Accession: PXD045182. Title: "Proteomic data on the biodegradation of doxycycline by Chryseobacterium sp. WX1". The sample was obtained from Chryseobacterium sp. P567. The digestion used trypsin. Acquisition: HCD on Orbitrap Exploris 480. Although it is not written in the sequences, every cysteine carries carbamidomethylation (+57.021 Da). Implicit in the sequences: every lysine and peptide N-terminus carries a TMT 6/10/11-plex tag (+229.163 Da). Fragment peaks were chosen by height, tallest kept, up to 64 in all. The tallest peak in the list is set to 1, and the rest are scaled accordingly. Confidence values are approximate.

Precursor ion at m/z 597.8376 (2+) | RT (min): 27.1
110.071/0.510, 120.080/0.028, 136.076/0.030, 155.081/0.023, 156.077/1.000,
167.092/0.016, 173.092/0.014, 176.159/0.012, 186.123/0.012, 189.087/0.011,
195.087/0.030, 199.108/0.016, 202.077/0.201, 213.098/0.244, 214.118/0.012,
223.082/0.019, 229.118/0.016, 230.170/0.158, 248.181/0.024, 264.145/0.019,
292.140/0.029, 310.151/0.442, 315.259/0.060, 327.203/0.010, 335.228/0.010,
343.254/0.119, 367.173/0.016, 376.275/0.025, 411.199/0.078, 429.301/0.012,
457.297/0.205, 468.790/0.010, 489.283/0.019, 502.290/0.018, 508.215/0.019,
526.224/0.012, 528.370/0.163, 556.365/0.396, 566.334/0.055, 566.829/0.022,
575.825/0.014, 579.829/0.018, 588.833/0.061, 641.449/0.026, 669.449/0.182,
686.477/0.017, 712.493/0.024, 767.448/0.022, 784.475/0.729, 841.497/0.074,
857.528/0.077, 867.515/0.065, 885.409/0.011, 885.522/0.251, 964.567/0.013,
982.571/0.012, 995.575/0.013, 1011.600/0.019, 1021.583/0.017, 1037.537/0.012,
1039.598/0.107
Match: INVIDTPGH
Certainty: almost certain
Modifications: only the fixed ones
Mass error: -0.1 ppm
Bonds covered: 8 of 8
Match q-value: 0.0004
Measured neutral mass: 1193.661 Da
Cleavage: one end was not made by the enzyme
Peak annotations:
110.071/0.510 imm(H), 120.080/0.028 unassigned, 136.076/0.030 unassigned, 155.081/0.023 int PG, 156.077/1.000 y1,
167.092/0.016 unassigned, 173.092/0.014 unassigned, 176.159/0.012 unassigned, 186.123/0.012 int NV-CO, 189.087/0.011 unassigned,
195.087/0.030 y2-H2O, 199.108/0.016 int TP, 202.077/0.201 unassigned, 213.098/0.244 y2, 214.118/0.012 int NV,
223.082/0.019 unassigned, 229.118/0.016 int ID, 230.170/0.158 whole tag, 248.181/0.024 unassigned, 264.145/0.019 unassigned,
292.140/0.029 y3-H2O, 310.151/0.442 y3, 315.259/0.060 a1, 327.203/0.010 int NVI, 335.228/0.010 unassigned,
343.254/0.119 b1, 367.173/0.016 unassigned, 376.275/0.025 unassigned, 411.199/0.078 y4, 429.301/0.012 a2,
457.297/0.205 b2, 468.790/0.010 unassigned, 489.283/0.019 unassigned, 502.290/0.018 unassigned, 508.215/0.019 y5-H2O,
526.224/0.012 y5, 528.370/0.163 a3, 556.365/0.396 b3, 566.334/0.055 unassigned, 566.829/0.022 unassigned,
575.825/0.014 unassigned, 579.829/0.018 unassigned, 588.833/0.061 parent-H2O++, 641.449/0.026 a4, 669.449/0.182 b4,
686.477/0.017 unassigned, 712.493/0.024 unassigned, 767.448/0.022 b5-NH3, 784.475/0.729 b5, 841.497/0.074 unassigned,
857.528/0.077 a6, 867.515/0.065 b6-H2O, 885.409/0.011 unassigned, 885.522/0.251 b6, 964.567/0.013 b7-H2O,
982.571/0.012 b7, 995.575/0.013 unassigned, 1011.600/0.019 a8, 1021.583/0.017 b8-H2O, 1037.537/0.012 unassigned,
1039.598/0.107 b8